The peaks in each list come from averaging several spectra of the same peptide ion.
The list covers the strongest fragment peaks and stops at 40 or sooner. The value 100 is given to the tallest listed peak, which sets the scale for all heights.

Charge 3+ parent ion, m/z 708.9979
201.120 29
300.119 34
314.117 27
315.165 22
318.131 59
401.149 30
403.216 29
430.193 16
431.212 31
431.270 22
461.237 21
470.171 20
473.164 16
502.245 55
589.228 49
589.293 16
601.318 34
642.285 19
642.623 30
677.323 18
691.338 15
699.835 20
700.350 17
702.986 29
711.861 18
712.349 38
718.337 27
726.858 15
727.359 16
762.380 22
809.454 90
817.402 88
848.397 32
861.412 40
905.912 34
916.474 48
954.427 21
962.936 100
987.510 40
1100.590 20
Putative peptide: SLNDGDAVEYTVGSGNDGRAK - 0.90
Formula: C86H137N27O36
Calculated mass: 2123.9720 Da
Intensity explained: 40%
Bonds covered: 9 of 20
Assignments: b2 at 201.120 | b3 at 315.165 | b4 at 430.193 | y9++ at 431.212 | y4 at 431.270 | y19+++ at 642.285 | y19+++ 13C at 642.623 | y13++ at 677.323 | precursor-H2O+++ at 702.986 | y14-NH3++ at 718.337 | y14++ at 726.858 | y14++ 13C at 727.359 | y15++ at 762.380 | y17++ at 848.397 | y9 at 861.412 | y18++ at 905.912 | b19++ at 954.427 | y19++ at 962.936

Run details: The biological source of the sample is Zea mays. Fragmentation was carried out by CID.